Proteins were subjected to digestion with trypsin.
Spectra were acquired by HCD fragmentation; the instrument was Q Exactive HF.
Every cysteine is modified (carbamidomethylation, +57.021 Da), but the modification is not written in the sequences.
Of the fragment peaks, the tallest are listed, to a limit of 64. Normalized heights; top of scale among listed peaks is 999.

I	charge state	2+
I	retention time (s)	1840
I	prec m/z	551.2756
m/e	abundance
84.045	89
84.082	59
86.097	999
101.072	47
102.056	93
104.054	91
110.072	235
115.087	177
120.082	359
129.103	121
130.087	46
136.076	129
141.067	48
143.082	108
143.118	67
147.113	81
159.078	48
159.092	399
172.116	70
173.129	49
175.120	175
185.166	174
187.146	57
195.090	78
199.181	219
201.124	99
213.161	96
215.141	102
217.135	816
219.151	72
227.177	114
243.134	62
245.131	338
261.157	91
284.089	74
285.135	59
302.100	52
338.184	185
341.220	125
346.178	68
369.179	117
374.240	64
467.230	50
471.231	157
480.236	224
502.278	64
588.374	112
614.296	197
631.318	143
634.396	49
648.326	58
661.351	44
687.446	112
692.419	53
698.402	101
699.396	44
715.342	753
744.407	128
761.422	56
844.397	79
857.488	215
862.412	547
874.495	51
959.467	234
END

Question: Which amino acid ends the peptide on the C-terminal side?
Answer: Arginine, R.

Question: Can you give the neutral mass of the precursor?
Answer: Multiplying (m/z − 1.00728) by 2 gives a neutral mass of 1100.537 Da.

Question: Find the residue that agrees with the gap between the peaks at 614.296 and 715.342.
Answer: The match is threonine (T): gap 101.046, residue mass 101.048.

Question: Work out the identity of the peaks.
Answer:
715.342  y5
862.412  y6
120.082  immonium F
959.467  y7
480.236  y7++
614.296  y4
338.184  y2
115.087  a2
175.120  y1
471.231  y7-H2O++
136.076  immonium Y
143.082  b2
102.056  immonium E
84.045  immonium E-H2O
844.397  y6-H2O
346.178  internal PFT
467.230  y3

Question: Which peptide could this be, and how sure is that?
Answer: AAPFTFEYR - 99%
Probable second peptide in the scan: MILLEVNNR, 2+, precursor 551.31. Ions: b2 245.131, y4 502.278, y5 631.318, y6 744.407, y7 857.488